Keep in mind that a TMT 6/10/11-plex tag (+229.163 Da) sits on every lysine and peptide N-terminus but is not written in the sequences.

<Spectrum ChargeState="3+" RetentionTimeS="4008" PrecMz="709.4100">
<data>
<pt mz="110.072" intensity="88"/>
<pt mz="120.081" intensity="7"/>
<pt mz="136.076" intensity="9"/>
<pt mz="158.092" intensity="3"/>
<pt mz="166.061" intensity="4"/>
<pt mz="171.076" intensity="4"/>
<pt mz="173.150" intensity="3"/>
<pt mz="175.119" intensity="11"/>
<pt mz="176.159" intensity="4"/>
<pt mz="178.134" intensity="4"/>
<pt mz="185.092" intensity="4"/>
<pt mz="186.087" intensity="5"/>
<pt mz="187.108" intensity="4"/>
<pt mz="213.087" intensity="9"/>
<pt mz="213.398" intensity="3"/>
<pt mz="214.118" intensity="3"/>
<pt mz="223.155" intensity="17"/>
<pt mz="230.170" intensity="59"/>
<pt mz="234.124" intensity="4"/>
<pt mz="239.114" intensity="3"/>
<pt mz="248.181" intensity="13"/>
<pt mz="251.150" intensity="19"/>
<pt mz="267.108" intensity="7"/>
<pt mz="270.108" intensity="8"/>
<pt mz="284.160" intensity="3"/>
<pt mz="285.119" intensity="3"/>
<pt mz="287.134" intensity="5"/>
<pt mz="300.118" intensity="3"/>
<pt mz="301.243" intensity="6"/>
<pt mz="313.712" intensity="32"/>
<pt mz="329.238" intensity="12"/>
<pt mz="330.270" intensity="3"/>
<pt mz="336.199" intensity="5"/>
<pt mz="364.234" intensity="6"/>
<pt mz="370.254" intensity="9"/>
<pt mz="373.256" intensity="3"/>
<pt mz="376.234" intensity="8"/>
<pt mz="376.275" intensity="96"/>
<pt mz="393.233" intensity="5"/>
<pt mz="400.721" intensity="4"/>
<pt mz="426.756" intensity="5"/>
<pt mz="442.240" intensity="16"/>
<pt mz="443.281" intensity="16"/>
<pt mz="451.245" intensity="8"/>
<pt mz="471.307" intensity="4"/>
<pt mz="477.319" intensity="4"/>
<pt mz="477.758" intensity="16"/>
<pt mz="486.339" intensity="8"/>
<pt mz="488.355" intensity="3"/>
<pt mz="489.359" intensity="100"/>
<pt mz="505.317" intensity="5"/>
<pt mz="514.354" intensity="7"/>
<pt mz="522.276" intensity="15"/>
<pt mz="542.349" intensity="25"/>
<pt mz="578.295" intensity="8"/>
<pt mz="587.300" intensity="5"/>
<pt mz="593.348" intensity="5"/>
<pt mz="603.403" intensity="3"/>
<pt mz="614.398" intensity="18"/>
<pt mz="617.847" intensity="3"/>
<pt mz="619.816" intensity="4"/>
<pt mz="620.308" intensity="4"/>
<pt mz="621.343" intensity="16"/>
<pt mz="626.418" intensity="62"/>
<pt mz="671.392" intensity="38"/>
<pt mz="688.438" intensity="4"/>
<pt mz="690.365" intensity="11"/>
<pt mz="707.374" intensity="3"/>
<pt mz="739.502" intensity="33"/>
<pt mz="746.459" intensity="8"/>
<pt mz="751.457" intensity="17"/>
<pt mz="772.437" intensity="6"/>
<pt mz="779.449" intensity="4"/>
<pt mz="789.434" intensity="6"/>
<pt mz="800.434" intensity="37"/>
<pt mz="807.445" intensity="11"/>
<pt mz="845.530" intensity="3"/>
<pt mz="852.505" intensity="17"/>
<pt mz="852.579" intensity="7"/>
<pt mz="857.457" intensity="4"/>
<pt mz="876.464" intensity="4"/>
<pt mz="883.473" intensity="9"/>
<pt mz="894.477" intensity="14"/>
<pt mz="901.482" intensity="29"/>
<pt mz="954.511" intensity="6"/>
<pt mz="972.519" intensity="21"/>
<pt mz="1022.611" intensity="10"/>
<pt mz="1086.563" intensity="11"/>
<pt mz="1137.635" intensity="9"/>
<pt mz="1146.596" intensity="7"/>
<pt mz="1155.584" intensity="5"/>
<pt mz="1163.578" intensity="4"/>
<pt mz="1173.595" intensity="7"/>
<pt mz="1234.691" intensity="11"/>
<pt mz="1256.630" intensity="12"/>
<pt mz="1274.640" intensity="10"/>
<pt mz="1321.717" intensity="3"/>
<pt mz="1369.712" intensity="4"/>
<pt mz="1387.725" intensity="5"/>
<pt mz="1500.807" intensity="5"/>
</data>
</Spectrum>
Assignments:
imm. H	110.07
internal AN-CO	158.09
internal AN	186.09
internal NV	214.12
internal LH-CO	223.16
whole tag	230.17
internal LH	251.15
internal TAN	287.13
a1	301.24
y3^2	313.71
b1	329.24
internal ILH	364.23
y4^2	370.25
y1	376.28
b2	443.28
y6^2	477.32
y2	489.36
a3	514.35
b3	542.35
y3	626.42
b4	671.39
y4	739.50
a5	772.44
b5	800.43
y5	852.58
b6-H2O	883.47
b6	901.48
b7-H2O	954.51
b7	972.52
b8	1086.56
b9-H2O	1155.58
b9	1173.60
b10-H2O	1256.63
b10	1274.64
b11-H2O	1369.71
b11	1387.73
b12	1500.81
Peptide candidates:
1. VNVEETANSTILHIK, high, 99%
Elemental formula: C88[13C]8H162N22[15N]2O29
Monoisotopic mass: 2125.2149 Da
Precursor mass error: -3.1 ppm
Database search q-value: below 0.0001
Protein match: Titin (TTN, A0A5F5PKC5)
Protein's organism: Equus caballus
Order taken from the database: none
Likely co-fragmented peptide: YEVSVSPDGLTHQLVVR, 3+, precursor 710.06. Ions: y1 175.12, y3 373.26, y4 486.34, b2 522.28, y5 614.40, b3 621.34, y6 751.46, b5 807.45, y7 852.51, b6 894.48, y9 1022.61, y10 1137.64, b9 1163.58, y11 1234.69, y12 1321.72

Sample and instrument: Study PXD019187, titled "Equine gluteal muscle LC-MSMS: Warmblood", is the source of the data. Biological source: Equus caballus. Sample conditions: strain: Warmblood; material: gluteus medius muscle; mixed groups: myofibrillar myopathy and control horses in one TMT10 set; extract: RIPA buffer protein extract, tryptic peptides. Cleavage enzyme: trypsin. Instrument for these spectra: Q Exactive HF.